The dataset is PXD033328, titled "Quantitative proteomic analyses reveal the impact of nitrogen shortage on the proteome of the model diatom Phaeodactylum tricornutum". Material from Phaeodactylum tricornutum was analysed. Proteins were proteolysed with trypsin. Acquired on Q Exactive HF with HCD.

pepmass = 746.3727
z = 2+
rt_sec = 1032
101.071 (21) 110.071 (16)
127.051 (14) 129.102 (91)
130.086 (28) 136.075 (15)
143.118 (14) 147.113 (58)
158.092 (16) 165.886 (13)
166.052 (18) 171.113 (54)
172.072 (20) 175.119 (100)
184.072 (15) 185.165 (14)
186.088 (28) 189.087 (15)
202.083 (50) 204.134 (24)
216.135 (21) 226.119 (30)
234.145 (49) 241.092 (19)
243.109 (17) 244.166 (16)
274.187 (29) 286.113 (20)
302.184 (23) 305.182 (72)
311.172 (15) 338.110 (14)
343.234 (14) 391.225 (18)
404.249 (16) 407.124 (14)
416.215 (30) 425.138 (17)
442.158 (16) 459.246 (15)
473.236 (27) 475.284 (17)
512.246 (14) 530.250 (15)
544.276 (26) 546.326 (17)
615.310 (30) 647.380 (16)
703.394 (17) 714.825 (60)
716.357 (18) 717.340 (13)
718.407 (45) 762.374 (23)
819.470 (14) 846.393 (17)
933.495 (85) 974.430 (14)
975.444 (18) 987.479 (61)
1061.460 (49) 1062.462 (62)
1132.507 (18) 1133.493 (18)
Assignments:
129.102	y(1)-H2O
130.086	y(1)-NH3
147.113	y(1)
172.072	b(3)
216.135	y(2)-H2O
234.145	y(2)
286.113	b(4)
305.182	y(3)
404.249	y(4)
475.284	y(5)
546.326	y(6)
647.380	y(7)
718.407	y(8)
933.495	y(10)
Sequence: GGGNSSVNTATAAVASK (confident)
Molecular formula: C59H102N20O25; Calculated mass: 1490.7325 Da; Intensity explained: 31%; Cleavages seen: 11 of 16; From protein: CCT domain-containing protein (PTTT1_LOCUS45202, A0A8J9X670); Residues: 395-411; Species: Phaeodactylum tricornutum; Stretches of unproven order: S5-V7, N8-T9